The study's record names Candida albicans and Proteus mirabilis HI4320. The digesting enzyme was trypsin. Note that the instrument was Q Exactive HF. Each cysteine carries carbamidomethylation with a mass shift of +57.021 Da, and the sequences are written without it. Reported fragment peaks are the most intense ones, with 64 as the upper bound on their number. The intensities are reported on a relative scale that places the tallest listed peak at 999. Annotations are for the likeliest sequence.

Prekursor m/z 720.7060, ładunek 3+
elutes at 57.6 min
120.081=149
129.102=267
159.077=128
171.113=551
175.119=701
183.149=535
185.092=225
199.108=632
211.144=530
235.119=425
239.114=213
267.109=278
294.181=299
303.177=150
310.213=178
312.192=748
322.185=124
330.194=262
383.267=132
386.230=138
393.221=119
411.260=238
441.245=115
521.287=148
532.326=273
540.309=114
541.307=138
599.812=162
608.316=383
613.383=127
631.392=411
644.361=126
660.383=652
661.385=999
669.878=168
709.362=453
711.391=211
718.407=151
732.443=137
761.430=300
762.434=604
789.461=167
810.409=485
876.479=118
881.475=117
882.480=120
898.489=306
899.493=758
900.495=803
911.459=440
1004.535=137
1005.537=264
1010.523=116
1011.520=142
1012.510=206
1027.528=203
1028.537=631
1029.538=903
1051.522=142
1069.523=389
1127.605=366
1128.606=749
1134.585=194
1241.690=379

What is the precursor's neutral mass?
M = (m/z − 1.00728) × 3 = 2159.096 Da.

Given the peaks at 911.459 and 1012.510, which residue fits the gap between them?
Measured gap 101.051 versus residue mass 101.048: a match to threonine (T).

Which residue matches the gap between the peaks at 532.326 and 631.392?
The gap is 99.066, which matches valine (V), residue mass 99.068.

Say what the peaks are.
F immonium 120.081, y1 175.119, b2 235.119, y2 322.185, b3-H2O 330.194, b8-H2O^2 386.230, y3 393.221, y4 521.287, b5 532.326, y5 608.316, b6-H2O 613.383, b6 631.392, y6 709.362, b7 732.443, b8 789.461, y7 810.409, b9 876.479, y8 911.459, y9 1012.510, y10-H2O 1051.522, y10 1069.523

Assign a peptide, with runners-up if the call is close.
HPIIAVTGSSGAGTTTTSQAFR (confidence 0.99)
Further peaks fit a co-eluting peptide: TPIVEHTPLFQR [z=2] - b2 199.108, y2 303.177, b3 312.192, b4 411.260, y5 660.383, y6 761.430, y7 898.489, y8 1027.528